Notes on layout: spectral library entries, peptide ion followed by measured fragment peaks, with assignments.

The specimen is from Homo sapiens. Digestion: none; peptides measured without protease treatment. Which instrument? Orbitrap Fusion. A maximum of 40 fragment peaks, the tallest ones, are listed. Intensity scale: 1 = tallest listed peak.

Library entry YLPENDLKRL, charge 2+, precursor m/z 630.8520
120.080:0.025
129.102:0.024
136.075:0.062 (imm. Y)
173.479:0.014
199.108:0.013
227.102:0.011
249.160:0.053 (a2)
416.298:0.012 (y3)
456.173:0.010 (internal-PEND)
529.382:0.019 (y4)
601.295:0.010
622.283:0.012
758.453:0.046 (y6)
871.464:0.019
887.494:0.038 (y7)
968.438:0.028
984.547:0.356 (y8)
1115.509:0.022
1260.696:1.000 (prec)
1407.678:0.033
1672.823:0.030
Confidence: high, 99%

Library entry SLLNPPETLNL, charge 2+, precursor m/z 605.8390
86.096:0.499 (imm. L/I)
132.102:0.123 (y1)
173.128:0.307 (a2)
201.123:0.282 (b2)
228.134:0.135 (y2-H2O)
229.118:0.094 (y2-NH3)
246.145:0.232 (y2)
314.208:0.128 (b3)
324.156:0.131 (internal-PPE)
407.192:0.130
425.203:0.089 (internal-PPET)
428.250:0.390 (b4)
476.267:0.164
485.272:0.203
527.294:0.176
532.809:0.646
541.815:0.291
597.829:0.141
598.362:0.126
626.362:0.288
652.332:0.106 (internal-PPETLN)
653.327:0.215
711.452:0.111
739.446:0.342
752.402:0.131
767.400:0.110
783.424:0.354 (y7)
784.426:1.000
840.494:0.081
853.449:0.163
868.488:0.419
898.471:0.168
941.542:0.130
949.510:0.087
951.525:0.460
966.532:0.380
969.536:0.569
1080.572:0.242
1082.606:0.142
1211.662:0.180
Confidence: high, 99%

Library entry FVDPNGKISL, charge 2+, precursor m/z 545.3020
84.081:0.017 (imm. K-NH3)
86.097:0.072 (imm. L/I)
101.071:0.017
110.072:0.028
120.081:0.173 (imm. F)
129.103:0.032
132.103:0.019 (y1)
136.076:0.022
175.088:0.025
185.166:0.016
187.145:0.122
212.105:0.015
215.141:0.041
219.136:0.027 (y2)
219.151:0.137 (a2)
247.146:0.058 (b2)
283.143:0.012
362.174:0.063 (b3)
368.232:0.014
380.196:0.017
397.223:0.020 (internal-PNGK)
469.281:0.015
492.297:0.016
510.308:0.029 (internal-PNGKI)
512.251:0.014
517.339:0.015 (y5)
536.297:0.015 (prec-H2O++)
597.341:0.017 (internal-PNGKIS)
625.336:0.026
691.395:0.025
728.437:0.182 (y7)
746.390:0.028
758.354:0.020
843.464:0.196 (y8)
857.420:0.015
871.473:0.037 (b8)
875.433:0.126
877.459:0.080
958.507:0.044 (b9)
1089.597:1.000 (prec)
Confidence: high, 99%

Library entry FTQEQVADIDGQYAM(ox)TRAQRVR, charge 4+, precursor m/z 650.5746
120.080:0.017 (imm. F)
176.107:0.010
1267.670:0.013 (y10)
1371.729:0.016
1388.751:0.026 (y12-CH4SO)
1452.749:0.038 (y12)
1486.758:0.011
1503.776:0.022 (y13-CH4SO)
1567.776:0.018 (y13)
1616.860:0.011 (y14-CH4SO)
1680.862:0.021 (y14)
1731.887:0.015 (y15-CH4SO)
1795.886:0.024 (y15)
1802.927:0.016 (y16-CH4SO)
1866.925:0.062 (y16)
1965.994:0.035 (y17)
2077.035:0.016 (y18-NH3)
2094.049:0.023 (y18)
2206.089:0.011
2223.094:0.041 (y19)
2333.144:0.016 (y20-H2O)
2334.131:0.027 (y20-NH3)
2351.157:0.104 (y20)
2452.200:0.019 (y21)
2581.260:0.062
2599.269:1.000 (prec)
Confidence: high, 99%

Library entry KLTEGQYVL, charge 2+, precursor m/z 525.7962
84.080:0.078 (imm. K-NH3)
86.096:0.203 (imm. L/I)
110.071:0.038
120.081:0.151
129.102:0.067
132.102:0.226 (y1)
136.075:0.314 (imm. Y)
186.087:0.023 (internal-GQ)
231.170:0.072 (y2)
233.165:0.097
235.144:0.025
261.160:0.057
416.178:0.034 (internal-TEGQ)
472.277:0.029 (b4)
514.226:0.024
546.325:0.060
579.242:0.032
613.273:0.027
639.345:0.024 (b6-H2O)
640.330:0.046 (b6-NH3)
642.285:0.027
657.356:0.285 (b6)
742.421:0.030
770.416:0.072
775.398:0.031
789.352:0.162
792.423:0.117 (a7)
802.410:0.044 (b7-H2O)
803.399:0.048 (b7-NH3)
820.420:0.885 (b7)
891.493:0.189 (a8)
901.478:0.043 (b8-H2O)
902.454:0.032 (b8-NH3)
919.488:1.000 (b8)
933.475:0.032
944.469:0.039
959.497:0.049
1032.568:0.046
1049.507:0.332
1050.582:0.429 (prec)
Confidence: high, 99%